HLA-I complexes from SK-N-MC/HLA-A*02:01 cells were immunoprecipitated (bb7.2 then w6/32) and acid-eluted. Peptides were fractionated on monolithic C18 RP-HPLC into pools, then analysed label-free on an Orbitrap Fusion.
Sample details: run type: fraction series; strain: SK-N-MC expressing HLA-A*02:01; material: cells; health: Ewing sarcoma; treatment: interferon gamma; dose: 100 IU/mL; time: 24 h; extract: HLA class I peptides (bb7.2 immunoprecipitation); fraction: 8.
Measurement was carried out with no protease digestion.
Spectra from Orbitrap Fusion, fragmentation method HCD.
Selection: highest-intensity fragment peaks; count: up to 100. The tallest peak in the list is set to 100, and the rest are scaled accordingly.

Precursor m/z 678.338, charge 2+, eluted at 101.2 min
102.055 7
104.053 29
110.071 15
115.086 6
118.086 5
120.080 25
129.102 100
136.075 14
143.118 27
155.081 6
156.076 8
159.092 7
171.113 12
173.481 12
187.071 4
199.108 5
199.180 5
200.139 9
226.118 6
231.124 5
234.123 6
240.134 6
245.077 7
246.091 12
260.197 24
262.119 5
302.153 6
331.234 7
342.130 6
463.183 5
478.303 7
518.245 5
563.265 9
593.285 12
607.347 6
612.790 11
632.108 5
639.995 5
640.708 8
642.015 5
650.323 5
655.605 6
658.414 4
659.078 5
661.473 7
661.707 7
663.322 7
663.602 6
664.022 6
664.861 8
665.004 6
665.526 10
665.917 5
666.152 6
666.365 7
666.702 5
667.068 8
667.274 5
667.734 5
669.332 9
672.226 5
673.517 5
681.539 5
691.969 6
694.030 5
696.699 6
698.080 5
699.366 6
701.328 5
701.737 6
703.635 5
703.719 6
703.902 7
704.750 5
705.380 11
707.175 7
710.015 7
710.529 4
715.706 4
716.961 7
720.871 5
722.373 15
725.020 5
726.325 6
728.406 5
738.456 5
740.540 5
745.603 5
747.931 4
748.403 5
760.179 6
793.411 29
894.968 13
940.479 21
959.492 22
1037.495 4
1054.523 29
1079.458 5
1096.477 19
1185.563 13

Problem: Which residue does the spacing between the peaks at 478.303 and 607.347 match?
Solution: The residue matching the gap of 129.044 is glutamate (E), residue mass 129.043.

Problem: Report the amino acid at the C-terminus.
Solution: Leucine or isoleucine, i.e. L/I.

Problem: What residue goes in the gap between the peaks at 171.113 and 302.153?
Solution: Difference 131.040, in line with methionine (M) (residue mass 131.040).

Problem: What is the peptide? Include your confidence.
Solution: GLMNFADEFAKL (confidence 0.99)

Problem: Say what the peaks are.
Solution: {"102.06": "immonium E", "104.05": "immonium M", "120.08": "immonium F", "143.12": "a2", "171.11": "b2", "260.20": "y2", "302.15": "b3", "331.23": "y3", "463.18": "int. FADE", "478.30": "y4", "563.27": "b5", "593.29": "y10²⁺", "607.35": "y5", "612.79": "b11²⁺", "669.33": "parent-H2O²⁺", "722.37": "y6", "793.41": "y7", "940.48": "y8", "1037.50": "y9-NH3", "1054.52": "y9", "1079.46": "b10-NH3", "1096.48": "b10", "1185.56": "y10"}